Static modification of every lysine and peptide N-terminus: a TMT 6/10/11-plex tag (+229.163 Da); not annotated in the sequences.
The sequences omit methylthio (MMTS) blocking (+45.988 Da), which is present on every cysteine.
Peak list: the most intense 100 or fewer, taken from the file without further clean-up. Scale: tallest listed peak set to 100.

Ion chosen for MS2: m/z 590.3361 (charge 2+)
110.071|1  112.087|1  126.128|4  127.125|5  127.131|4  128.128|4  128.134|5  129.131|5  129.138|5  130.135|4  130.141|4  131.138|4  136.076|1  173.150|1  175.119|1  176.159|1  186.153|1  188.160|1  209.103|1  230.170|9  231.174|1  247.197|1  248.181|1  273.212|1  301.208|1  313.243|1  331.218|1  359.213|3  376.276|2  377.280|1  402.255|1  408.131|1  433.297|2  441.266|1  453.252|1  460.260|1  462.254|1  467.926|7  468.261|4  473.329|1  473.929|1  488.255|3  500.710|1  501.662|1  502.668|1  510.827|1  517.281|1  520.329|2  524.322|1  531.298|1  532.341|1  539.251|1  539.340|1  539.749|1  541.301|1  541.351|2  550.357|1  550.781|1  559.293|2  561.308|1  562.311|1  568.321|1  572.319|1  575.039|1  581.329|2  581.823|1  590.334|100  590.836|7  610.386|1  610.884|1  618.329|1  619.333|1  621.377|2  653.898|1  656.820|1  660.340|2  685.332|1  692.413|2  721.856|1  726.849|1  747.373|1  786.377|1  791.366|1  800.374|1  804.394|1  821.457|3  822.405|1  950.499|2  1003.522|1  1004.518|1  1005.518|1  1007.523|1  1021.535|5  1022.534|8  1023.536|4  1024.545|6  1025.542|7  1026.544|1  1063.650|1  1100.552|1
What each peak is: precursor++ at 590.334, cleaved tag at 230.170, precursor++ isotope at 590.836, reporter at 128.134, reporter at 127.125, reporter at 129.131, reporter at 129.138, reporter at 130.141, reporter at 127.131, reporter at 130.135, reporter at 131.138, reporter at 128.128, reporter at 126.128, b2 at 488.255, b1 at 359.213, y6 at 821.457, y5 at 692.413, y1 at 376.276, y4 at 621.377, precursor-H2O++ at 581.329, y3 at 520.329, b3 at 559.293, b4 at 660.340, y2 at 433.297, a1 at 331.218, a2 at 460.260, b5 at 747.373, a3 at 531.298, b6 at 804.394, cleaved tag isotope at 231.174, b6-H2O at 786.377, y1 isotope at 377.280, precursor-NH3++ at 581.823
Top candidate: EEATSGK
Conf.: high, 99%
Lower-ranked matches: n/a
Modifications: only the fixed ones
Monoisotopic mass: 1178.6549 Da
Precursor error: +2.4 ppm
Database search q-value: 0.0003
Residues the ladder does not order: none

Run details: The biological material was derived from Mus musculus. Conditions of this sample: strain: C57BL/6J; material: quadriceps muscle; extract: TiO2 phosphopeptide enrichment (acetyl-lysine flow-through); sex: male; mixed groups: young, aged, aged + Corylin, pooled reference. Protease for the digest: trypsin. These spectra were measured on Orbitrap Fusion Lumos.